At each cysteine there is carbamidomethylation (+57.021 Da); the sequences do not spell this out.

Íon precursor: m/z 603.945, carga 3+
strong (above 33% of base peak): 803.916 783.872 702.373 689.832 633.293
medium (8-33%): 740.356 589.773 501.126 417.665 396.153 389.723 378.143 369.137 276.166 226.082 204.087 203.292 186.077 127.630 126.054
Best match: ENSTLSTGESERNETR
Confidence: probable
Molecular formula: C69H116N24O33 | Backbone bonds with an ion: 6 of 15 | Source protein: ABC transporter transmembrane region domain-containing protein (TGGT1_209190, S7VXW5) | Residues the ladder does not order: E1-N2, T7-E14, T15-R16
Fragment assignments: 226.082: b2-H2O, 276.166: y2, 589.773: y10^2, 633.293: y11^2, 689.832: y12^2, 740.356: y13^2, 783.872: y14^2

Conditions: Organism(s): Toxoplasma gondii GT1. Proteolysis was carried out with trypsin. Tandem mass spectra were obtained on Q Exactive Plus.